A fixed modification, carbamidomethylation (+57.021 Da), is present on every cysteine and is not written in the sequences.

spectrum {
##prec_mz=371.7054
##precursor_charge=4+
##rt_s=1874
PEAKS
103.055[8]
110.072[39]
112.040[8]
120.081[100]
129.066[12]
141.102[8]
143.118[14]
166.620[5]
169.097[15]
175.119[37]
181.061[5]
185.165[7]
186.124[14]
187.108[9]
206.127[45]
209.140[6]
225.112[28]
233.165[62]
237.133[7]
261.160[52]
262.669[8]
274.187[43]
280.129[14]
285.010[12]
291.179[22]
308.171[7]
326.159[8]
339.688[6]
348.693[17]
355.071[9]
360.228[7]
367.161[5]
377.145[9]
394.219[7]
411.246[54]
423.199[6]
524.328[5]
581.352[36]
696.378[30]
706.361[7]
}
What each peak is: 175.12 y1, 274.19 y2, 411.25 y3, 206.13 y3(2+), 524.33 y4, 262.67 y4(2+), 581.35 y5, 291.18 y5(2+), 696.38 y6, 348.69 y6(2+), 261.16 b2, 360.23 b3, 394.22 y3-NH3, 339.69 y6-H2O(2+), 233.17 a2, 169.10 internal-VS-H2O, 187.11 internal-VS, 209.14 internal-HV-CO, 237.13 internal-HV, 308.17 internal-GLH, 423.20 internal-DGLH, 110.07 Imm-H, 120.08 Imm-F
Matches: {"FLVSQNVDGLHVR": "firm"}
Modifications: none
Monoisotopic mass: 1482.7943 Da
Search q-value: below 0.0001
Species: Homo sapiens
Residues the ladder does not order: F1-L2, S4-V7

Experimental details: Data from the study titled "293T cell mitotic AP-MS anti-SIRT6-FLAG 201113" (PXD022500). The biological material was derived from Homo sapiens. Conditions of this sample: strain: HEK293T; material: cells; treatment: paclitaxel (mitotic arrest); time: mitosis; medium: DMEM with 10% fetal bovine serum; extract: anti-FLAG immunoprecipitation, in-gel digest. Protease: trypsin. The measurements used Q Exactive HF as the mass spectrometer and HCD for fragmentation.